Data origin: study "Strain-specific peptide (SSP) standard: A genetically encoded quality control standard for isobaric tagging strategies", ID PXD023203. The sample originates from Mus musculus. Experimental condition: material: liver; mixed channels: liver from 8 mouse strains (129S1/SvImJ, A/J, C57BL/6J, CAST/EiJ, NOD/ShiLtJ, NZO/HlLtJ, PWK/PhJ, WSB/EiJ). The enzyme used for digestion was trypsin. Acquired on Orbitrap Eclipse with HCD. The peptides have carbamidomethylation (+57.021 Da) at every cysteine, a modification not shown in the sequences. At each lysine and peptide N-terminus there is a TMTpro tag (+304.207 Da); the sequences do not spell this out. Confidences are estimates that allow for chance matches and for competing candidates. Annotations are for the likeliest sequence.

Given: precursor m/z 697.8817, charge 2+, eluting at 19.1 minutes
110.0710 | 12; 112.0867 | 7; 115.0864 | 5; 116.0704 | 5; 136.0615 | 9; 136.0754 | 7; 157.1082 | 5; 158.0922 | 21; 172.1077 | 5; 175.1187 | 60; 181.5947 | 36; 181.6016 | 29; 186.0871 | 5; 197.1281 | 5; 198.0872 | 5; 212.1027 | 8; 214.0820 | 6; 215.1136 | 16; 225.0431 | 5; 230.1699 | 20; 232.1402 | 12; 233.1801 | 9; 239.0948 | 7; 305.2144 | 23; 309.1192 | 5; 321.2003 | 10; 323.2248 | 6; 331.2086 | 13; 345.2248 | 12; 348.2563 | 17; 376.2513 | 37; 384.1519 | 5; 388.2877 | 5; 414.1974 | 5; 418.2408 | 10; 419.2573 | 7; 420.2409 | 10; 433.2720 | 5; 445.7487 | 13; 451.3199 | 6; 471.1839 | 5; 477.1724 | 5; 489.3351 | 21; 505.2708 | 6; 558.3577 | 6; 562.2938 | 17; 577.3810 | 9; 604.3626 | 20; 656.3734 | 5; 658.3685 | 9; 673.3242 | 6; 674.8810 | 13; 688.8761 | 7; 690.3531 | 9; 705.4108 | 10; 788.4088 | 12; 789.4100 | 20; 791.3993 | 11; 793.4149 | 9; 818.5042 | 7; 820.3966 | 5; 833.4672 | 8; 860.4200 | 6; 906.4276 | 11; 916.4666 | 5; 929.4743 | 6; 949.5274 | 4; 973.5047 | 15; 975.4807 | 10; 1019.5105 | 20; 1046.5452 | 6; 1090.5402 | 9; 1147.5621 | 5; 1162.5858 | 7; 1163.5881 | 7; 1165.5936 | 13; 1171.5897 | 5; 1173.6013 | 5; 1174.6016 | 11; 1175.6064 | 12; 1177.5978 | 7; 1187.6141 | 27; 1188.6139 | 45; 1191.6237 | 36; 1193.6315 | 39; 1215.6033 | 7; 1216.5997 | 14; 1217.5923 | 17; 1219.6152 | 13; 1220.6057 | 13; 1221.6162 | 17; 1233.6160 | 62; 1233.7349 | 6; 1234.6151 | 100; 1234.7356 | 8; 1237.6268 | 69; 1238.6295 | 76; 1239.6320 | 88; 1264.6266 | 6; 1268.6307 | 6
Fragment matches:
- 112.0867: imm(R-NH3)
- 157.1082: y1-H2O
- 158.0922: y1-NH3
- 175.1187: y1
- 215.1136: y2-NH3
- 232.1402: y2
- 305.2144: whole tag
- 331.2086: y3
- 348.2563: a1
- 376.2513: b1
- 418.2408: y4
- 489.3351: b2
- 505.2708: y5
- 562.2938: y6
- 604.3626: b3
- 673.3242: y7-NH3
- 688.8761: precursor-H2O²⁺
- 690.3531: y7
- 705.4108: b4
- 791.3993: y8
- 833.4672: b5
- 906.4276: y9
- 1019.5105: y10
- 1046.5452: b8-H2O
Candidate: ALS(+27.99)TQGSSVGR
Confidence: 0.90
Modifications: formylation on S3
Elemental formula: C51[13C]7H100N16[15N]2O21
Matched intensity: 25%
Protein match: Asialoglycoprotein receptor 1 (Asgr1, P34927)
Species: Mus musculus
Stretches of unproven order: none